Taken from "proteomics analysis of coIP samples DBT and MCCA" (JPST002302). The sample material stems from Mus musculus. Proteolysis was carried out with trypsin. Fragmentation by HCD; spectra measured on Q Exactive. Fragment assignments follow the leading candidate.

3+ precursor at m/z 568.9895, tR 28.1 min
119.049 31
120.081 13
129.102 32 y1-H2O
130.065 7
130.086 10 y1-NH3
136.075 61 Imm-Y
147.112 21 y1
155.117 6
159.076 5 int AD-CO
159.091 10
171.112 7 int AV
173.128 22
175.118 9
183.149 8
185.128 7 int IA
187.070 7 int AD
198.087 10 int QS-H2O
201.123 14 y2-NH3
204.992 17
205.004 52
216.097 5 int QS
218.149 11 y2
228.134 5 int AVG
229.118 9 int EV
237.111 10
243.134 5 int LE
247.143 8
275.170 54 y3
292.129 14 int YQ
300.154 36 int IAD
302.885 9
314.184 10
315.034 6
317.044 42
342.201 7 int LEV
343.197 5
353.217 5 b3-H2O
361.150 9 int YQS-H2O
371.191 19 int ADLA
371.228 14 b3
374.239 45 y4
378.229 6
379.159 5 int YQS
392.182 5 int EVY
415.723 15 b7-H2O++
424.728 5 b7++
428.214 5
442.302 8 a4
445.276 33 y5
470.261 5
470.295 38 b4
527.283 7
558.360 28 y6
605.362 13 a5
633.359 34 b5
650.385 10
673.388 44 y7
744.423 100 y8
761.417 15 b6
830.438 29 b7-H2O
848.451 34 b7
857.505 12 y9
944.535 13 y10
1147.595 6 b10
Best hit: KLEVYQSIADLAVGAK
ID confidence: confident, 99%
PTMs: none; Chemical formula: C77H129N19O24; Theoretical neutral mass: 1703.9458 Da; Error: +0.5 ppm; Backbone bonds with an ion: 13 of 15; Species: Mus musculus; Order not fixed by the main ion series: K1-E3